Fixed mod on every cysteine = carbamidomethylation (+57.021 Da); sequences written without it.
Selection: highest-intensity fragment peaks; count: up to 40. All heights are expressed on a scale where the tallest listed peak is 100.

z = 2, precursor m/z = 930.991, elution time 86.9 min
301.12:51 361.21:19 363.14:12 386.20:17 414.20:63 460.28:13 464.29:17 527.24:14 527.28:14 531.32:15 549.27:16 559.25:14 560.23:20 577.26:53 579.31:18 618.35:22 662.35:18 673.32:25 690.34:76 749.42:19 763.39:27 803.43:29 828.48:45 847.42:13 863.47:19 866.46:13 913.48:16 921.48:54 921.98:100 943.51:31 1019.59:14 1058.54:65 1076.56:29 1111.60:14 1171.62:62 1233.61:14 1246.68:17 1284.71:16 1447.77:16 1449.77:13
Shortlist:
1) DANIYLLDDPLSAVDVK (moderate, 80%)
2) NADIYLLDDPLSAVDVK (very low, 10%)
Different peptides fit this precursor.
Precursor neutral mass: 1859.967 Da
Fragment ions (best match):
921.98: prec-H2O++
690.34: b6
1058.54: y10
414.20: b4
1171.62: y11
577.26: b5
301.12: b3
828.48: y8
943.51: y9
803.43: b7
673.32: b6-NH3
618.35: y6
560.23: b5-NH3
361.21: y3
662.35: a6
386.20: a4
549.27: a5
1284.71: y12
1447.77: y13
531.32: y5
559.25: b5-H2O
460.28: y4

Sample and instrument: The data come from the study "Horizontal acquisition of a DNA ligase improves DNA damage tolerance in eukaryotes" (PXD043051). The sample is from Adineta vaga. Protein cleavage by trypsin. Run on timsTOF Pro.